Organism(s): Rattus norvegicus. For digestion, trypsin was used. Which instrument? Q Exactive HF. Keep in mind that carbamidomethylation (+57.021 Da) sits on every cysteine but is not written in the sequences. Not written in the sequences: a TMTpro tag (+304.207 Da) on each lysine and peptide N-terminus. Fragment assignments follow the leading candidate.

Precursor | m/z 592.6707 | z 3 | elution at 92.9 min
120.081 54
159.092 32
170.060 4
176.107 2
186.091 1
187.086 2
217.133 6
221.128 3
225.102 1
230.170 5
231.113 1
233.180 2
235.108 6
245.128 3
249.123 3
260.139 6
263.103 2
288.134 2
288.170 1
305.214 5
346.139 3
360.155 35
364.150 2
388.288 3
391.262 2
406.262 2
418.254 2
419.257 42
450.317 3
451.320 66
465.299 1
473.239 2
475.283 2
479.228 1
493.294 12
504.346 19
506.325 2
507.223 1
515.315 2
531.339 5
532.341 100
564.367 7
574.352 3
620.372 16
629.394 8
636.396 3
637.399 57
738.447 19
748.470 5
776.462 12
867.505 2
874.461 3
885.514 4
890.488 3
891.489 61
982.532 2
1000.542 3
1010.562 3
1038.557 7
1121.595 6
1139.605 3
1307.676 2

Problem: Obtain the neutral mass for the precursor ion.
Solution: In daltons, 1774.990, from (m/z − 1.00728) × 3.

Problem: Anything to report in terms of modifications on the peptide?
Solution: No, there is none to report.

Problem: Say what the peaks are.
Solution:
ion	m/z
b(2)	532.341
y(1)	451.320
b(5)	891.489
y(2)	637.399
imm. F	120.081
b(1)	419.257
internal PFD	360.155
imm. W	159.092
y(3)	738.447
a(2)	504.346
y(2)-NH3	620.372
b(4)	776.462
b(3)	629.394
b(6)	1038.557
internal FD-CO	235.108
b(7)-H2O	1121.595
internal PF-CO	217.133
internal TW-CO	260.139
cleaved tag	305.214
a(4)	748.470
y(4)	885.514
b(7)	1139.605
internal PF	245.128
b(5)-NH3	874.461
internal FT-CO	221.128
a(6)	1010.562
internal FT	249.123
internal DFT-H2O	346.139
y(5)	1000.542
internal FD	263.103
a(1)	391.262
y(4)-H2O	867.505
b(8)-H2O	1307.676
internal DFT	364.150
internal TW	288.134
internal LPFD	473.239
y(5)-H2O	982.532
b(2)-NH3	515.315
internal PFDF	507.223
internal FT-H2O	231.113

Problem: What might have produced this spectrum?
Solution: NLPFDFTWK 99%